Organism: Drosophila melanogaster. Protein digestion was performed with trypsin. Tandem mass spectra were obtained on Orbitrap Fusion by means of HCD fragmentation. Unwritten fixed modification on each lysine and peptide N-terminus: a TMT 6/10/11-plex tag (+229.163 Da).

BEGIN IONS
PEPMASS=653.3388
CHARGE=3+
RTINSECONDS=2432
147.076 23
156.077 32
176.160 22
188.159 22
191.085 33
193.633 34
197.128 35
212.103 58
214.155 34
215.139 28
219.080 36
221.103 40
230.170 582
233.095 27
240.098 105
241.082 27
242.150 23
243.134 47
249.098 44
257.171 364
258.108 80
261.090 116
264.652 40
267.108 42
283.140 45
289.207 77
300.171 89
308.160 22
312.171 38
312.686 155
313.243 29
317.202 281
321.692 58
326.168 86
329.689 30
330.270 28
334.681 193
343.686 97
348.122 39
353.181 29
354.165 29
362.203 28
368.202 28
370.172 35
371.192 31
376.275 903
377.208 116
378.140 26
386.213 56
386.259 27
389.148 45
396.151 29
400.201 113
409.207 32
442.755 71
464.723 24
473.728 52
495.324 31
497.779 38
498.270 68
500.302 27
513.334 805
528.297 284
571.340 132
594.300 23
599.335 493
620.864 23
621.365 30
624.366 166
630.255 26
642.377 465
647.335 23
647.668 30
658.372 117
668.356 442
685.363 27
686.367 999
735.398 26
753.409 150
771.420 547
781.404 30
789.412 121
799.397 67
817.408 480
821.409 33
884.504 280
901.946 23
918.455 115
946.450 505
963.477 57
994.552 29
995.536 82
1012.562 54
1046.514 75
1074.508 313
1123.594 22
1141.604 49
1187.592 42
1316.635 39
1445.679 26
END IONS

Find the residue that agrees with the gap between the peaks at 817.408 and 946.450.
Spacing 129.042 -> glutamate (E), residue mass 129.043.

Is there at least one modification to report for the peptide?
Modifications to report: none.

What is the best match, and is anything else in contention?
SPNASMEQLEEHK
Confidence in the match: 0.99

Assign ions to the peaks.
686.37 (b5); 376.28 (y1); 513.33 (y2); 230.17 (whole tag); 771.42 (y4); 946.45 (b7); 599.34 (b4); 817.41 (b6); 642.38 (y3); 668.36 (b5-H2O); 257.17 (y2++); 1074.51 (b8); 528.30 (b3); 317.20 (b1); 884.50 (y5); 624.37 (y3-H2O); 312.69 (y3-H2O++); 753.41 (y4-H2O); 571.34 (a4); 789.41 (a6); 658.37 (a5); 377.21 (y4-H2O++); 261.09 (internal-ME); 918.46 (a7); 240.10 (internal-EQ-H2O); 995.54 (y6-NH3); 258.11 (internal-EQ); 289.21 (a1); 1046.51 (a8); 442.76 (y5++); 498.27 (y6-NH3++); 799.40 (b6-H2O); 321.69 (y3++); 212.10 (internal-PN); 386.21 (y4++); 1012.56 (y6); 1141.60 (y7); 243.13 (internal-LE); 389.15 (internal-MEQ); 283.14 (internal-PNA); 249.10 (internal-EH-H2O); 267.11 (internal-EH); 1187.59 (b9); 348.12 (internal-SME); 1316.64 (b10); 497.78 (y6-H2O++); 219.08 (internal-SM); 370.17 (internal-PNAS); 214.16 (internal-QL-CO); 821.41 (y12++); 191.09 (internal-SM-CO); 371.19 (internal-EQL); 495.32 (y2-H2O); 647.67 (precursor-NH3+++); 994.55 (y6-H2O); 396.15 (internal-EEH); 353.18 (internal-EQL-H2O); 215.14 (internal-LE-CO); 233.10 (internal-ME-CO); 386.26 (a2); 500.30 (a3); 630.26 (internal-PNASME); 378.14 (internal-EEH-H2O); 1445.68 (b11); 647.34 (precursor-H2O+++); 242.15 (internal-QL); 1123.59 (y7-H2O)

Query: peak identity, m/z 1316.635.
The peak at m/z 1316.635 is b10: the first 10 residues (SPNASMEQLE), charge 1+.